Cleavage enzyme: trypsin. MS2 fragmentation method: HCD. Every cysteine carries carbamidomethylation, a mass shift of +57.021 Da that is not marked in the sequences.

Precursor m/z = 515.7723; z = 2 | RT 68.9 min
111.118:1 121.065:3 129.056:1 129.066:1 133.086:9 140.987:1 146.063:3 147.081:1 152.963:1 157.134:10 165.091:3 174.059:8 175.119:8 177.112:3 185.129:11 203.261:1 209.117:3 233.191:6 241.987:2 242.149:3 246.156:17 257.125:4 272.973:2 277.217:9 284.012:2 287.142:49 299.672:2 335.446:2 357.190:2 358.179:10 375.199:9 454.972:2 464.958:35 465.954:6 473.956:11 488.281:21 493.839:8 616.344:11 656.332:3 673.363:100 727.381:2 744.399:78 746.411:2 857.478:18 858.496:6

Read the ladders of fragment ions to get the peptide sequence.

With a charge of 2+, the precursor at m/z 515.7723 amounts to 1029.530 Da as a neutral molecule.

Stepping through the y ions from the C-terminus, beginning from water plus a proton (19.018):
y1 175.119: +156.101 = R
y2 246.156: +71.037 = A
y3 375.199: +129.043 = E
y4 488.281: +113.082 = L/I
y5 616.344: +128.063 = Q
y6 673.363: +57.019 = G
y7 744.399: +71.036 = A
y8 857.478: +113.079 = L/I
Step from the last y ion to MH+: 173.06 = M with the terminal +42.01

From a start of one proton (1.007), the b ions read from the N-terminal end:
b1 174.059: +173.052 = M with the terminal +42.01
b2 287.142: +113.083 = L/I
b3 358.179: +71.037 = A

Spectrum assigned to (ac)-MLAGQLEAR (calc. 1029.528 Da). Telling L from I takes more than these masses.

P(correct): 99%
Annotation: {"y1 +R": 175.119, "y2 +A": 246.156, "y3 +E": 375.199, "y4 +L": 488.281, "y5 +Q": 616.344, "y6 +G": 673.363, "y7 +A": 744.399, "y8 +L": 857.478, "b1 +(ac)-M": 174.059, "b2 +L": 287.142, "b3 +A": 358.179, "y3-H2O": 357.190, "y5-H2O++": 299.672, "y7-NH3": 727.381, "a1": 146.063, "int AG": 129.066, "int LA-CO": 157.134, "int LA": 185.129, "int QL": 242.149, "int AGQ": 257.125}